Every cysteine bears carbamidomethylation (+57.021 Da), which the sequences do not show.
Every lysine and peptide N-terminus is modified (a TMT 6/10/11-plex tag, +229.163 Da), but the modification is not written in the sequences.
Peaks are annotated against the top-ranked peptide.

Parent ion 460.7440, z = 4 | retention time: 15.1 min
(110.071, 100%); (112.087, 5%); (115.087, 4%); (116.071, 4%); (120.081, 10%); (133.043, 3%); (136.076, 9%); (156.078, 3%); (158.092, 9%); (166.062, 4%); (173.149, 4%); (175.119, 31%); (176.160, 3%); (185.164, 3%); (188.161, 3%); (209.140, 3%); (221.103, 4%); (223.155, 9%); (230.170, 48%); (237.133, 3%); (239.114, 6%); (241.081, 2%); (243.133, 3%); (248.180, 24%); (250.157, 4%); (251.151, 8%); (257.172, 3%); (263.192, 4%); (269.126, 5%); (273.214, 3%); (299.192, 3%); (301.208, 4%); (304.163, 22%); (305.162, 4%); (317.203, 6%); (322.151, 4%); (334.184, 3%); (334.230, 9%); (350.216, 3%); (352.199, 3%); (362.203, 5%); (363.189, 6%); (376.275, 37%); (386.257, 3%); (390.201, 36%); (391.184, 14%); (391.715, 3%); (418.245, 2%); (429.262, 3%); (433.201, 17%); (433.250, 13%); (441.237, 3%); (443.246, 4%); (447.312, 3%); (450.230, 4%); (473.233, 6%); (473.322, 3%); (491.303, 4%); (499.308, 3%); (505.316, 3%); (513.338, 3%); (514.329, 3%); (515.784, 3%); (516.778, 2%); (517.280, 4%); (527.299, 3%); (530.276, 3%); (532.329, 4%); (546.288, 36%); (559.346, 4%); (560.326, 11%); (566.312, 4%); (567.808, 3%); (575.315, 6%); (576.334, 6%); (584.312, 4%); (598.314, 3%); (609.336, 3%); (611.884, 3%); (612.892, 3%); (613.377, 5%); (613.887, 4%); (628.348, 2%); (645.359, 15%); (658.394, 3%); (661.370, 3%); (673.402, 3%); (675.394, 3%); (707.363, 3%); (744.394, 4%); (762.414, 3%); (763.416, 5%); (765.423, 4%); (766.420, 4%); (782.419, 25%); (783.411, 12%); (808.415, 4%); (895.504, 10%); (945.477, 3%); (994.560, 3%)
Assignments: 175.119 y1+, 304.163 y2+, 433.201 y3+, 546.288 y4+, 645.359 y5+, 782.419 y6+, 391.715 y6++, 895.504 y7+, 516.778 y8++, 317.203 b1+, 707.363 b4+, 808.415 b5+, 945.477 b6+, 473.233 b6++, 598.314 b8++, 158.092 y1-NH3+, 527.299 b3-NH3+, 352.199 int THL, 110.071 Imm-H, 112.087 Imm-R-NH3, 230.170 cleaved tag
Peptide call: SQVM(diox)THLHVIEER
Confidence in the match: 90%
Modified residues: dioxidation on M4 | Calculated monoisotopic mass: 1838.9512 Da | Precursor mass error: -2.3 ppm | Intensity explained: 45% | Bonds covered: 10 of 12 | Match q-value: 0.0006 | Observed mass: 1838.947 Da

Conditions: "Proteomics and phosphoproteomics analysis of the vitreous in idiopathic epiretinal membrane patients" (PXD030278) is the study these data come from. The biological source of the sample is Homo sapiens. Proteolysis: trypsin. Spectra were acquired by HCD fragmentation; the instrument was Orbitrap Exploris 480.